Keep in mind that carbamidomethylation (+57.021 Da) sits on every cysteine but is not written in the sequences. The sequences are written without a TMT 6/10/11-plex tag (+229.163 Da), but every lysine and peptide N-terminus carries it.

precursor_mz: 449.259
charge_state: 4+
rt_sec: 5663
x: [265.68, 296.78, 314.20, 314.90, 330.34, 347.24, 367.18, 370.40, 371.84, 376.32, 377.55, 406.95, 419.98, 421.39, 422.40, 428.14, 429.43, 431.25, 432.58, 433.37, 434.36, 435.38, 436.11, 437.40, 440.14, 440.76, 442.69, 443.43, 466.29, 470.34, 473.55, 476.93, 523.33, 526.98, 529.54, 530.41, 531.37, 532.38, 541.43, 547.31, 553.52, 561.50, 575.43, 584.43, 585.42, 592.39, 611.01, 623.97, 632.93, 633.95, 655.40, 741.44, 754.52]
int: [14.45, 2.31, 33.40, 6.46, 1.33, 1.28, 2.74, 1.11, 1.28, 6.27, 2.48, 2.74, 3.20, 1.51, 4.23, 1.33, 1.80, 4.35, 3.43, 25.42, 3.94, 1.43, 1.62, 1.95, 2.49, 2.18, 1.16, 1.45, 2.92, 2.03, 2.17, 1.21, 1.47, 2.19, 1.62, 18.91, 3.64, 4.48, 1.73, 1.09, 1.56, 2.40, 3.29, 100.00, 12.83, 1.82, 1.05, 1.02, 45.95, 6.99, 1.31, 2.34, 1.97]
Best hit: VGSEHSLLDPPGK, probability 0.99
Bonds covered: 5 of 12
From protein: Erbin (ERBIN, Q96RT1)
Measured neutral mass: 1793.007 Da
Residues the ladder does not order: V1-L8
Fragment assignments: y3²⁺ 265.68 | y4²⁺ 314.20 | y1 376.32 | y2 433.37 | y2 13C 434.36 | b8²⁺ 526.98 | y3 530.41 | y3 13C 531.37 | b9²⁺ 584.43 | b10²⁺ 632.93

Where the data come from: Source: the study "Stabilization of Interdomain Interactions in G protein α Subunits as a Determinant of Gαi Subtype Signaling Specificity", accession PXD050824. This one is from Homo sapiens. Proteins were cut into peptides with trypsin. Fragment spectra were generated by CID and measured on Orbitrap Fusion. Fragments were measured at unit resolution, so match them within 0.5 m/z.